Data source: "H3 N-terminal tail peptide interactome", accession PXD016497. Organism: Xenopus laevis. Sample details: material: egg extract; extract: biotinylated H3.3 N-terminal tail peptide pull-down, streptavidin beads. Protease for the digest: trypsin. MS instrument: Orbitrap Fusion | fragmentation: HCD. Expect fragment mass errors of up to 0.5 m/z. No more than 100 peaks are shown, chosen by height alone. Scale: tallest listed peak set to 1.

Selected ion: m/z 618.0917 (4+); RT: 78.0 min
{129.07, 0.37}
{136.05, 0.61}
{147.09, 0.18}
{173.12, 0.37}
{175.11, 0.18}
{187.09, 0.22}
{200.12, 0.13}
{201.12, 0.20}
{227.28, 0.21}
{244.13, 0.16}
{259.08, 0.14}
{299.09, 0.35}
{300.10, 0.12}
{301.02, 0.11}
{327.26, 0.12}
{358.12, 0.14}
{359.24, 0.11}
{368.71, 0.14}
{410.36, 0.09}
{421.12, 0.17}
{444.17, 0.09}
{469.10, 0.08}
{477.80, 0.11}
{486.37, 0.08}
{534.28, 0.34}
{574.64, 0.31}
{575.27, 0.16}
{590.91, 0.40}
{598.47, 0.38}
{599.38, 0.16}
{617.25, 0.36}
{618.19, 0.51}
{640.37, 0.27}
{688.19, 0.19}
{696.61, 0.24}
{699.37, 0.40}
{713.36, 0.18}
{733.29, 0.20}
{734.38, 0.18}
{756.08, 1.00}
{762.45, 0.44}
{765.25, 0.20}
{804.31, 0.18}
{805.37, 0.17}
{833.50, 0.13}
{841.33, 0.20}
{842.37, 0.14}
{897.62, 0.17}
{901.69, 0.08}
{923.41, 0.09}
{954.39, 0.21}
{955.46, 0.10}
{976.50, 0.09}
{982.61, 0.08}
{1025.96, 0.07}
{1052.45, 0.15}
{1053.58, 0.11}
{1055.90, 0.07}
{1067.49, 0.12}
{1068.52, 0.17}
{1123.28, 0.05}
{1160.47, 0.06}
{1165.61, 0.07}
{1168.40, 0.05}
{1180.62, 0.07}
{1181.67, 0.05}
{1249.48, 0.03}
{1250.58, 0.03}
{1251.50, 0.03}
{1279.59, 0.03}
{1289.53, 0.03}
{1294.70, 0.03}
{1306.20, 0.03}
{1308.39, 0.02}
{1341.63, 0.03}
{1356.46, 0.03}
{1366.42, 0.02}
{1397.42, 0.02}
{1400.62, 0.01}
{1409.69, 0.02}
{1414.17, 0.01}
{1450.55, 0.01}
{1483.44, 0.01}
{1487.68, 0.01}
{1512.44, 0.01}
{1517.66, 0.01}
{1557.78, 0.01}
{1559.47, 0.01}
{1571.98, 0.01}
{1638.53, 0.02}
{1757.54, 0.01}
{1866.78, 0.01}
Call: KGLSFAEANGSNIILIEHSSLLR
P(correct): 99%
Could also be: nothing close
Formula: C109H181N31O34
Calculated mass: 2468.3387 Da
Explained intensity: 30%
Order taken from the database: K1-G2, S4-E7, N9-I13, E17-H18
Peak annotations: 175.11 is y1 | 201.12 is y3(2+) | 299.09 is b3 | 358.12 is a4 or b7-H2O(2+) | 421.12 is y7(2+) | 477.80 is y8(2+) | 534.28 is y9(2+) | 575.27 is y5 | 590.91 is y10(2+) | 733.29 is b7 | 762.45 is y21(3+) | 804.31 is b8 | 833.50 is y15(2+) | 841.33 is y7 | 842.37 is y7 13C | 954.39 is y8 | 955.46 is y8 13C | 982.61 is b19-H2O(2+) | 1025.96 is b20-H2O(2+) | 1067.49 is y9 | 1180.62 is y10 | 1181.67 is y10 13C | 1289.53 is b13